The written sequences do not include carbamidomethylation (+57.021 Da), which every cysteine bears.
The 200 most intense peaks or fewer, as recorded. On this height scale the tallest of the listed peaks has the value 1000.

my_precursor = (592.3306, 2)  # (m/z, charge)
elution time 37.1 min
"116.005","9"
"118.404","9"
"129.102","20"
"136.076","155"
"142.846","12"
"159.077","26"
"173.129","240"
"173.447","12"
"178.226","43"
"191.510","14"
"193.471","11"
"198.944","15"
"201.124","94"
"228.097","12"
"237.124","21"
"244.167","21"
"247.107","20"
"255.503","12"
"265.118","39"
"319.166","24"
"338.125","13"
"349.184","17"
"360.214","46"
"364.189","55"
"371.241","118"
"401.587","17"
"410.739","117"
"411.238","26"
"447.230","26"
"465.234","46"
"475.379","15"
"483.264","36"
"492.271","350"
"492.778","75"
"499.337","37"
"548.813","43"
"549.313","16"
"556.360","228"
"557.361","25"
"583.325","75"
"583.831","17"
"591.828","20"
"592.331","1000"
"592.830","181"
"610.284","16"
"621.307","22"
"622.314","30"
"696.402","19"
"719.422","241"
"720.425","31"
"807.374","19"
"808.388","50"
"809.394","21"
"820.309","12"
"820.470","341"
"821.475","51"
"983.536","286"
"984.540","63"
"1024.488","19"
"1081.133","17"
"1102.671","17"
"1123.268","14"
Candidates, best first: {"SLYTYGKPVR": "99%"}
PTMs: none
Elemental formula: C55H86N14O15
Monoisotopic mass: 1182.6397 Da
Mass error: +5.9 ppm
Explained intensity: 86%
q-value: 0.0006
Observed mass: 1182.647 Da
Termini: one end was not made by the enzyme
Order taken from the database: P8-R10
Ion assignments: 136.076 immonium Y; 173.129 a2; 201.124 b2; 237.124 int. YT-CO; 247.107 int. YT-H2O; 265.118 int. YT; 360.214 y6(2+); 364.189 b3; 371.241 y3; 410.739 y7(2+); 411.238 y7(2+) 13C; 447.230 b4-H2O; 465.234 b4; 483.264 y8-H2O(2+); 492.271 y8(2+); 499.337 y4; 548.813 y9(2+); 549.313 y9(2+) 13C; 556.360 y5; 557.361 y5 13C; 583.325 p-H2O(2+); 583.831 p-H2O(2+) 13C; 592.331 p(2+); 592.830 p(2+) 13C; 610.284 b5-H2O; 719.422 y6; 720.425 y6 13C; 820.470 y7; 821.475 y7 13C; 983.536 y8; 984.540 y8 13C

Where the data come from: Enzyme used for proteolysis: trypsin. MS instrument: Orbitrap Fusion Lumos | fragmentation: HCD.